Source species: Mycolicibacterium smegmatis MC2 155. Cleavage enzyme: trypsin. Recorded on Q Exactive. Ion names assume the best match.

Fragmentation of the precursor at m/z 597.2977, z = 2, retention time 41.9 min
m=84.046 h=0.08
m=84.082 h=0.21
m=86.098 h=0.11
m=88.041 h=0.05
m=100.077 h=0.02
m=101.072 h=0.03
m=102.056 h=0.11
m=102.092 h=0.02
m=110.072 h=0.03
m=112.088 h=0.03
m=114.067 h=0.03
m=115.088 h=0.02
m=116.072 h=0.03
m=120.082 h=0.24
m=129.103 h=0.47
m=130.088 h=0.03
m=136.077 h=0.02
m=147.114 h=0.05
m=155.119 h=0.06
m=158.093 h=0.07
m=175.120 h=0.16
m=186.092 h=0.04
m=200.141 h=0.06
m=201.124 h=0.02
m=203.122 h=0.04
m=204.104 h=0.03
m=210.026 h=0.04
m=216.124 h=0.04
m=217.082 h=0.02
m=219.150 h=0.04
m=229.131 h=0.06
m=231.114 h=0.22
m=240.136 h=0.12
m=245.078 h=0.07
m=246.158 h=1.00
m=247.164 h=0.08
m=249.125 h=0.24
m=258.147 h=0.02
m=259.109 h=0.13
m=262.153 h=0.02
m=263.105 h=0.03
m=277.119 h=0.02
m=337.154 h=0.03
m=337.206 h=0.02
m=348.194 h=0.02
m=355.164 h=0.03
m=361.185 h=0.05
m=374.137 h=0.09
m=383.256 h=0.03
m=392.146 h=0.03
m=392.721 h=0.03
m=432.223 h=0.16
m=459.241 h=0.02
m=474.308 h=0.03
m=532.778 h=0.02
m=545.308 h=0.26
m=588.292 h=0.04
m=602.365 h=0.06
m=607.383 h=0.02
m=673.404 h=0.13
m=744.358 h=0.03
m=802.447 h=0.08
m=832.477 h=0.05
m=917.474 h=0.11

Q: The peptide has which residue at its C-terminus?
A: Arginine (R).

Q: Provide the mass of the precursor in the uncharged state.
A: 1192.581 Da, found by subtracting 1.00728 from the m/z and multiplying the difference by 2.

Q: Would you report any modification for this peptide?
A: Negative.

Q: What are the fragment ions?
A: 175.12 [y1 +R], 246.16 [y2 +A], 361.19 [y3 +D], 432.22 [y4 +A], 545.31 [y5 +I], 673.40 [y6 +K], 337.21 [y6++], 802.45 [y7 +E], 917.47 [y8 +D], 459.24 [y8++], 532.78 [y9++ +F], 277.12 [b2 +EF], 392.15 [b3 +D], 158.09 [y1-NH3], 229.13 [y2-NH3], 392.72 [y7-H2O++], 259.11 [b2-H2O], 374.14 [b3-H2O], 744.36 [b6-H2O], 102.06 [a1], 249.13 [a2], 588.29 [parent-H2O++], 217.08 [DE-CO internal], 240.14 [EK-H2O internal], 245.08 [DE internal], 258.15 [EK internal], 263.11 [FD internal], 84.05 [Imm-E-H2O], 84.08 [Imm-K-NH3], 86.10 [Imm-L/I], 88.04 [Imm-D], 112.09 [Imm-R-NH3], 120.08 [Imm-F]

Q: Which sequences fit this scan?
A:
- EFDEKIADAR (prob. 99%)